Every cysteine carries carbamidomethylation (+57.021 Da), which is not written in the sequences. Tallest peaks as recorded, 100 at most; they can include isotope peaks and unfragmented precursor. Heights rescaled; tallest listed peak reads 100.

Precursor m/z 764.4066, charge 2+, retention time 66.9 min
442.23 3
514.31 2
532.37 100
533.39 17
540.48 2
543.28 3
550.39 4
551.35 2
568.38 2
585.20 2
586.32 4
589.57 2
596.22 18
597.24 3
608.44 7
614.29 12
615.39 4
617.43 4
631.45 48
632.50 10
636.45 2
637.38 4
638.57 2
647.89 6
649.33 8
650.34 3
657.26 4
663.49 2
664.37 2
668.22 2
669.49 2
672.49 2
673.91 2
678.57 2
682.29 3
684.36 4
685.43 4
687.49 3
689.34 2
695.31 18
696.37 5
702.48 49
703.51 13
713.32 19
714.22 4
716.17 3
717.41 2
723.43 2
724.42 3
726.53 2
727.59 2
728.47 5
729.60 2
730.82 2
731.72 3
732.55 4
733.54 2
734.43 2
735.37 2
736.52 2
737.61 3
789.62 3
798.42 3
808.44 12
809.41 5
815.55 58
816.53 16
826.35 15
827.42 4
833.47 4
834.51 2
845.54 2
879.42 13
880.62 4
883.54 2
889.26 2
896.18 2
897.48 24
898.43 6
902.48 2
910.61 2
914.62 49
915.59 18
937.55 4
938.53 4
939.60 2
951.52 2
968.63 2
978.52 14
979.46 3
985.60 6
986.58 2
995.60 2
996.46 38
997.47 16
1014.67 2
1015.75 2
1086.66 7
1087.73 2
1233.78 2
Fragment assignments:
| m/z | ion |
|---|---|
| 532.37 | y4 |
| 631.45 | y5 |
| 702.48 | y6 |
| 815.55 | y7 |
| 914.62 | y8 |
| 985.60 | y9 |
| 1086.66 | y10 |
| 1233.78 | y11 |
| 442.23 | b3 |
| 543.28 | b4 |
| 614.29 | b5 |
| 713.32 | b6 |
| 826.35 | b7 |
| 897.48 | b8 |
| 996.46 | b9 |
| 596.22 | b5-H2O |
| 695.31 | b6-H2O |
| 808.44 | b7-H2O |
| 879.42 | b8-H2O |
| 978.52 | b9-H2O |
| 586.32 | a5 |
| 533.39 | y4+i |
| 597.24 | b5-H2O+i |
| 615.39 | b5+i |
| 632.50 | y5+i |
| 696.37 | b6-H2O+i |
| 703.51 | y6+i |
| 714.22 | b6+i |
| 809.41 | b7-H2O+i |
| 816.53 | y7+i |
| 827.42 | b7+i |
| 880.62 | b8-H2O+i |
| 898.43 | b8+i |
| 915.59 | y8+i |
| 979.46 | b9-H2O+i |
| 986.58 | y9+i |
| 997.47 | b9+i |
| 1087.73 | y10+i |
Top hit: YMM[Oxidation]TAVLAVPFLR (prob. 98%)
Mods: oxidation on M3; Share of listed intensity explained: 79%; Bonds covered: 8 of 12; Order not shown by the fragments: Y1-M2, P10-R13

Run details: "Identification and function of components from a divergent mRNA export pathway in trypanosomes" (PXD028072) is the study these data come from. The sample comes from Trypanosoma cruzi Dm28c. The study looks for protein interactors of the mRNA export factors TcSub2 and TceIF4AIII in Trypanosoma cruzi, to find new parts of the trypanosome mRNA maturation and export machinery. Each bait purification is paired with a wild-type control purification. Sample conditions: strain: Dm28c; genotype: wild type. Peptides were generated by digestion with trypsin. Measurements were performed with LTQ Orbitrap XL ETD as the instrument. MS2 resolution: low (0.5 m/z tolerance).